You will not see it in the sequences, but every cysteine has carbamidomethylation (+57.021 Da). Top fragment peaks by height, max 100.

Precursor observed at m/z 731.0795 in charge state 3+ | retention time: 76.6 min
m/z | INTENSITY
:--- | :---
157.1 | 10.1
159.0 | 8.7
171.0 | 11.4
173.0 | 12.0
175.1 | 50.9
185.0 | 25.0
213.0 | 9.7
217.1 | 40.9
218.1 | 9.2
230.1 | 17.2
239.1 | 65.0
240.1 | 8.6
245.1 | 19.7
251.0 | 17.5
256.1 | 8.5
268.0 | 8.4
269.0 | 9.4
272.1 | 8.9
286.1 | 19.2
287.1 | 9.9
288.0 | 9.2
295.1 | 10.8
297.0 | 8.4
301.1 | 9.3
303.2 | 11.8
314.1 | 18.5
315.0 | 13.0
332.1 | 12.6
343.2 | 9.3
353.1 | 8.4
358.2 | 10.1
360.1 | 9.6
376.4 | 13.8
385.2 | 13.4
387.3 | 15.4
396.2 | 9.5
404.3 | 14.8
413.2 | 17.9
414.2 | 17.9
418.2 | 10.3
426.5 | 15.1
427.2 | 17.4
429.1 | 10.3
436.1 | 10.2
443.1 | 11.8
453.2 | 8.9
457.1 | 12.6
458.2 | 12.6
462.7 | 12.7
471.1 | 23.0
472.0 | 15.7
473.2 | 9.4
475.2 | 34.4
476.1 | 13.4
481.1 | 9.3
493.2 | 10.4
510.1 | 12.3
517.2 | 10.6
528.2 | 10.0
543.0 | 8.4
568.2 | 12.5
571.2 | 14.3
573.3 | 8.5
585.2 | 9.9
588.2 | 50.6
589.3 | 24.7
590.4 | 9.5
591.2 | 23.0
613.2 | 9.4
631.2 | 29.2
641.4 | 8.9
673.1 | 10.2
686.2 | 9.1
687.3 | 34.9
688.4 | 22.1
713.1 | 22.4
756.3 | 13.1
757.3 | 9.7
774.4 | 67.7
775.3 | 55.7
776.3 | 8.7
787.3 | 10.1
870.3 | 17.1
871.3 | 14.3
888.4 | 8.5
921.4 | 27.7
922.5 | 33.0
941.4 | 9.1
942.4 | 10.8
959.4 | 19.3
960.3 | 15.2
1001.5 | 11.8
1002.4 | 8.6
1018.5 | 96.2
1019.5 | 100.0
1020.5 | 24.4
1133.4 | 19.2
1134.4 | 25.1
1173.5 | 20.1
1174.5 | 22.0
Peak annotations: 175.1 -> y1 +R, 303.2 -> y2 +K, 404.3 -> y3 +T, 475.2 -> y4 +A, 588.2 -> y5 +L, 687.3 -> y6 +V, 774.4 -> y7 +S, 921.4 -> y8 +F, 1018.5 -> y9 +P, 1133.4 -> y10 +N[+0.9840], 230.1 -> b2 +KT, 585.2 -> b6, 686.2 -> b7 +T, 787.3 -> b8 +T, 888.4 -> b9 +T, 959.4 -> b10 +A, 1173.5 -> b12 +VN[+0.9840], 286.1 -> y2-NH3, 457.1 -> y4-H2O, 571.2 -> y5-NH3, 213.0 -> b2-NH3, 568.2 -> b6-NH3, 870.3 -> b9-H2O, 941.4 -> b10-H2O, 476.1 -> y4 M+1, 589.3 -> y5 M+1
Peptide call: KTGAINTTTAVN[+0.9840]PFSVLATKR
Conf.: fairly high
Competing matches: none
PTMs: deamidation on N12
Chemical formula: C96H163N27O31
Error: +7.2 ppm
Matched intensity: 35%
Bonds covered: 16 of 20
Source protein: Putative major head protein (ORF122, F1D1E5)
Residues: 168-188
Observed mass: 2190.217 Da
Order not shown by the fragments: K1-T2, G3-N6

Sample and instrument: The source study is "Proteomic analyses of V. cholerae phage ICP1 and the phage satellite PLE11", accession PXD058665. Organisms in this study: Vibrio cholerae O1 biovar El Tor str. N16961 and Vibrio phage ICP1_2006_E. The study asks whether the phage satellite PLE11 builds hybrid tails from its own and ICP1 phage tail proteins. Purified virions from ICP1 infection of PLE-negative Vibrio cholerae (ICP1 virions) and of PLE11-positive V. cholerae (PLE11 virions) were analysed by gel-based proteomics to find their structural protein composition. Cleavage enzyme: trypsin. Acquired on Orbitrap Fusion Lumos with HCD. Fragment masses are of low resolution, good to about 0.5 m/z.